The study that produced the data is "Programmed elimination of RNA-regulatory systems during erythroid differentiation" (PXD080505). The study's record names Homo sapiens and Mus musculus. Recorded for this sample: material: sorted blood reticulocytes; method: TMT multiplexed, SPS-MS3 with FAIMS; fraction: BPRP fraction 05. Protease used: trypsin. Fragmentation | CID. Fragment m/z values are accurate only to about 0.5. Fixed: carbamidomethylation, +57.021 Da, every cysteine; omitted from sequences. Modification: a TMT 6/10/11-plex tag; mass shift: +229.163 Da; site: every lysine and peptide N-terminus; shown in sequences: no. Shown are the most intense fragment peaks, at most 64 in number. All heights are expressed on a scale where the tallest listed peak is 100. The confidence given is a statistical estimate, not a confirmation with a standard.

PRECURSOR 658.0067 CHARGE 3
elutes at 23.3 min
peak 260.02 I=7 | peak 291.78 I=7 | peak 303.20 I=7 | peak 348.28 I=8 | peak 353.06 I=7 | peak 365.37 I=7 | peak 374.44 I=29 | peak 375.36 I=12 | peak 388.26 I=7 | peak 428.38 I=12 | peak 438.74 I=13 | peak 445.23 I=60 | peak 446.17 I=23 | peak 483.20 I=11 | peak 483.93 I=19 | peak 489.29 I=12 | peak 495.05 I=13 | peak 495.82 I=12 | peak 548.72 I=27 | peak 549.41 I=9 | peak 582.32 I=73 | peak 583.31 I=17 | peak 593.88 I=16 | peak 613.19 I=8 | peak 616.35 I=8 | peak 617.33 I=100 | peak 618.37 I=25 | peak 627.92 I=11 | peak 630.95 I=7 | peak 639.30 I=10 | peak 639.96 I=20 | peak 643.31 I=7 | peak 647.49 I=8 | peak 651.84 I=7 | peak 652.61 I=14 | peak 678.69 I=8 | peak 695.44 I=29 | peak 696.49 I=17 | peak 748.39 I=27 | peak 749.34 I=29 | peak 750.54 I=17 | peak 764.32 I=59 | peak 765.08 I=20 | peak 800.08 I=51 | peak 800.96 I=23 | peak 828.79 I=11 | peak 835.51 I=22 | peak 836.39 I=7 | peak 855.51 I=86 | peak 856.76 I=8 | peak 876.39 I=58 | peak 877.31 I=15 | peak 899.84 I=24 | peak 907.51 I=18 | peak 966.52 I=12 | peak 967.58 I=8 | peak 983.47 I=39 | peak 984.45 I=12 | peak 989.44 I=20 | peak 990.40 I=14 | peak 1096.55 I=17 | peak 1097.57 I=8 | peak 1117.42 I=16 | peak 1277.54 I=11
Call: SATQMQLQCLHAAQR [99%]
Mods: only the fixed ones
Monoisotopic mass: 1970.9981 Da
Mass error: +0.1 ppm
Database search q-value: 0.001
From protein: DNA excision repair protein ERCC-6-like (Ercc6l, Q8BHK9)
Protein positions: 639-653
Species: Mus musculus
Neutral mass: 1970.998 Da
Assignments: 291.78 -> y5++, 303.20 -> y2, 348.28 -> y6++, 388.26 -> b2, 428.38 -> y7++, 445.23 -> y4, 446.17 -> y4 isotope, 489.29 -> b3, 548.72 -> y9++, 582.32 -> y5, 583.31 -> y5 isotope, 613.19 -> y10++, 617.33 -> b4, 618.37 -> b4 isotope, 639.30 -> b9++, 695.44 -> y6, 696.49 -> y6 isotope, 748.39 -> b5, 764.32 -> b11++, 800.08 -> b12++, 828.79 -> y14++, 835.51 -> b13++, 855.51 -> y7, 876.39 -> b6, 877.31 -> b6 isotope, 899.84 -> b14++, 983.47 -> y8, 984.45 -> y8 isotope, 989.44 -> b7, 990.40 -> b7 isotope, 1096.55 -> y9, 1097.57 -> y9 isotope, 1277.54 -> b9